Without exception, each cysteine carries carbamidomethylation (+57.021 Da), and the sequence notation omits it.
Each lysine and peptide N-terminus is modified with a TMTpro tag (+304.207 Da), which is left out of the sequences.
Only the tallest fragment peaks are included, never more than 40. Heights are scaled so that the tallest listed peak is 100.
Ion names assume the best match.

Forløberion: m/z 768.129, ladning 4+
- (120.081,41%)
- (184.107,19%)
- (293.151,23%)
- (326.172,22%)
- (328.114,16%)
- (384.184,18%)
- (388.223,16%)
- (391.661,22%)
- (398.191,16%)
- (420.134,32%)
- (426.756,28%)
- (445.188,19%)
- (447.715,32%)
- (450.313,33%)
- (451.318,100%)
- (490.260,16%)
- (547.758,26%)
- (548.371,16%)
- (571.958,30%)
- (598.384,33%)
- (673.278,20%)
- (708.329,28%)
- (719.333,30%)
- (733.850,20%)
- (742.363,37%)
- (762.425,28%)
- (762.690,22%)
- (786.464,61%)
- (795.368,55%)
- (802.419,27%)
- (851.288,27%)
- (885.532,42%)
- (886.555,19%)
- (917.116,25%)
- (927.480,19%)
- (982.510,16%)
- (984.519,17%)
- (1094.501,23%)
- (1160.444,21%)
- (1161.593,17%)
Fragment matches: y(1) +K 451.318 | y(2) +F 598.384 | y(4) +TS 786.464 | y(5) +V 885.532 | b(3) +ECN 708.329 | b(4) +S 795.368 | b(7) +VEA 1094.501 | int. CCV 420.134 | int. CVNA 445.188 | Imm-F 120.081
Proposed sequence: ECNSVEALMECCVNALVTSFK, 90%
Modified residues: only the fixed ones | Elemental formula: C117[13C]14H215N29[15N]4O42S4 | Theoretical neutral mass: 3068.4936 Da | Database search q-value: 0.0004 | Protein's organism: Homo sapiens | Residues whose order the peaks leave open: E1-N3, V5-A7, L8-L16, T18-S19

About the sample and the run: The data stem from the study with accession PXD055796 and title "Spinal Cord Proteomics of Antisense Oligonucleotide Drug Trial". Sample source (organism): Homo sapiens. Recorded for this sample: run type: fraction series; material: spinal cord tissue; extract: high-pH reversed-phase peptide fraction; fraction: 05. Proteins were proteolysed with trypsin. Fragmentation: HCD; instrument: Orbitrap Astral.